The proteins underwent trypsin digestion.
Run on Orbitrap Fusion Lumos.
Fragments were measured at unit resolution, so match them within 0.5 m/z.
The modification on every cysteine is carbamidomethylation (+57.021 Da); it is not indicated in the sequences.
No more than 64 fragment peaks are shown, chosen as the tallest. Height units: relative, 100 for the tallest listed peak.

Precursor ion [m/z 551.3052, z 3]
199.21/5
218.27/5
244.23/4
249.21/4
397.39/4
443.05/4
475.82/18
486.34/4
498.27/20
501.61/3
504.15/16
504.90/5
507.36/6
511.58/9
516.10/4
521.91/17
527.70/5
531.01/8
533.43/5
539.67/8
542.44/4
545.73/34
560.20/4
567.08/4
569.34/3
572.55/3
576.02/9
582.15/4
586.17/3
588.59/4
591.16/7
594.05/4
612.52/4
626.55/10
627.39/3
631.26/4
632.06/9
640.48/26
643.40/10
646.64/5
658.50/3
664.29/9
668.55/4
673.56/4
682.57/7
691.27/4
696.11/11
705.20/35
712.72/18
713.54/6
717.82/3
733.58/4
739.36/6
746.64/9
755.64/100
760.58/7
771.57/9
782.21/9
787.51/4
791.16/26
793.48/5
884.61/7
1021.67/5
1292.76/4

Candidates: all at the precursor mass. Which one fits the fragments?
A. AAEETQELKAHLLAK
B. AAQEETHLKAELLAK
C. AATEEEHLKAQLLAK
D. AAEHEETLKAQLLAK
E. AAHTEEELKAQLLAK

Choice C, AATEEEHLKAQLLAK.

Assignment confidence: 99%
Labelled peaks: 218.27 is y2 +AK; 572.55 is y5 +QLL; 643.40 is y6 +A; 771.57 is y7 +K; 884.61 is y8 +L; 443.05 is y8++; 1021.67 is y9 +H; 511.58 is y9++; 576.02 is y10++ +E; 640.48 is y11++ +E; 705.20 is y12++ +E; 755.64 is y13++ +T; 504.15 is y13+++; 791.16 is y14++ +A; 244.23 is b3 +AAT; 631.26 is b6 +EEE; 717.82 is b13++; 696.11 is y12-H2O++; 746.64 is y13-H2O++; 782.21 is y14-H2O++; 498.27 is y13-H2O+++ or y13-NH3+++; 545.73 is precursor-H2O+++